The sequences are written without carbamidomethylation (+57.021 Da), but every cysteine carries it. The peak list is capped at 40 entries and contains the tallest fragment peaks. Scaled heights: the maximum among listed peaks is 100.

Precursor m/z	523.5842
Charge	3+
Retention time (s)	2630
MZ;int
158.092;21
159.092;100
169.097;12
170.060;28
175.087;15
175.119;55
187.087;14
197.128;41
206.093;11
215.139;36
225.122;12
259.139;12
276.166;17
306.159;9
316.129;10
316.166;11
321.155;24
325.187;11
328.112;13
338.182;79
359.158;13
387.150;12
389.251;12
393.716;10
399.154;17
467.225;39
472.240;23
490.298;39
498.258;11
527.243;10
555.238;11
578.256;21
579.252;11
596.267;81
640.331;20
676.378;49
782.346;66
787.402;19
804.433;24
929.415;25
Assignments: 175.12: y_1, 338.18: y_2, 467.23: y_3, 596.27: y_4, 782.35: y_5, 929.42: y_6, 472.24: b_4, 640.33: b_6, 787.40: b_7, 158.09: y_1-NH3, 321.16: y_2-NH3, 578.26: y_4-H2O, 169.10: PA internal, 316.13: WE internal, 316.17: PAF internal, 328.11: DDP internal, 359.16: KDD internal, 399.15: DDPA internal, 159.09: imm(W)
Proposed peptides:
1. IKDDPAFWEEYR [almost certain, 99%]
Share of listed intensity explained: 62%
Cleavages seen: 7 of 11
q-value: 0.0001
Protein: Tryptophan synthase (MMYC01_201507, A0A175WEK8)
Residues: 344-355
Organism: Madurella mycetomatis
Neutral mass: 1567.731 Da
Residues the ladder does not order: I1-D4, P5-A6

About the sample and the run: The sample is from Madurella mycetomatis. Recorded for this sample: strain: MM55; material: mycelia; treatment: iron limitation; time: 7 days; medium: iron-deplete yeast nitrogen base with glucose and glutamine, pH 6.5; extract: SDS lysate, FASP tryptic digest. Proteolysis was carried out with trypsin. Acquired on Q Exactive with HCD.